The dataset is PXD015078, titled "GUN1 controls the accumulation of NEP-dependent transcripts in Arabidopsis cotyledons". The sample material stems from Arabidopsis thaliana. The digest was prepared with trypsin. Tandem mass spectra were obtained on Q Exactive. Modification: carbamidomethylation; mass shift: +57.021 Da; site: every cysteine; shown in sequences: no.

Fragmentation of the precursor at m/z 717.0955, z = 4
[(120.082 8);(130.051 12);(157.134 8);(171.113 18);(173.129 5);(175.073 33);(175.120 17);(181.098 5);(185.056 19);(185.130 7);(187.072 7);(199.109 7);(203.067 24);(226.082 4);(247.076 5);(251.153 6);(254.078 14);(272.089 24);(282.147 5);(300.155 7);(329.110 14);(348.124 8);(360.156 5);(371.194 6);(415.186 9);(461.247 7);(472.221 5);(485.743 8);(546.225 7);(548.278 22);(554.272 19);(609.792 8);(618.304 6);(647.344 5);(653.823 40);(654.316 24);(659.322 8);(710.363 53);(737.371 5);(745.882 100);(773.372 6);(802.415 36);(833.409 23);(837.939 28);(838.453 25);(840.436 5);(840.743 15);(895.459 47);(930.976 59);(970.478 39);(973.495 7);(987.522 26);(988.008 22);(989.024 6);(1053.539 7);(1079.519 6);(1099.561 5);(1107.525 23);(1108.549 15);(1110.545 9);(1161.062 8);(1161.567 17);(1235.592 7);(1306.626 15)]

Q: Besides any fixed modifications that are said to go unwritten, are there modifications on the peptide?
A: No, nothing to report.

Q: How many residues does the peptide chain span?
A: Its length is 28 residues.

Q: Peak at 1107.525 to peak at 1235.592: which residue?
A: A residue mass of 128.059, that of glutamine (Q), matches the observed gap of 128.067.

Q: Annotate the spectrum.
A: 175.120 y(1) +R, 461.247 y(4) +GTQ, 548.278 y(5) +S, 647.344 y(6) +V, 833.409 y(8) +DA, 970.478 y(9) +H, 485.743 y(9)^2, 1107.525 y(10) +H, 554.272 y(10)^2, 1235.592 y(11) +Q, 618.304 y(11)^2, 1306.626 y(12) +A, 653.823 y(12)^2, 710.363 y(13)^2 +I, 745.882 y(14)^2 +A, 802.415 y(15)^2 +L, 837.939 y(16)^2 +A, 895.459 y(17)^2 +D, 930.976 y(18)^2 +A, 987.522 y(19)^2 +L, 1110.545 y(21)^2 +DM, 1161.062 y(22)^2 +T, 203.067 b(2) +DS, 773.372 b(23)^3, 609.792 y(11)-NH3^2, 737.371 y(14)-NH3^2, 185.056 b(2)-H2O, 272.089 b(3)-H2O, 329.110 b(4)-H2O, 175.073 a(2), 157.134 int LA-CO, 171.113 int AV, 181.098 int PT-H2O, 185.130 int LA, 187.072 int AD, 199.109 int PT, 247.076 int DM, 282.147 int PTT-H2O, 300.155 int PTT, 348.124 int TDM, 371.194 int LADA, 415.186 int PTTD, 546.225 int PTTDM, 1161.567 y(22)^2 M+1

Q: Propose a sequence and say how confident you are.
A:
#1 DSSGPTTDMLADALAIAQHHDAVSGTQR, almost certain

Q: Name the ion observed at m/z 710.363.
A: For m/z 710.363, the assignment is y(13)^2: the last 13 residues (IAQHHDAVSGTQR), charge 2+.

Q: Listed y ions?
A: y1, y4, y5, y6, y8, y9, y10, y11, y12, y13, y14, y15, y16, y17, y18, y19, y21 and y22.

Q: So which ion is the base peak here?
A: The ion y(14)^2 gives the peak at m/z 745.882; it corresponds to the last 14 residues (AIAQHHDAVSGTQR), charge 2+.

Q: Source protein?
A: Alpha-mannosidase At3g26720 (At3g26720, P94078), residues 391 to 418; the same sequence is also encoded elsewhere (other genes: 3).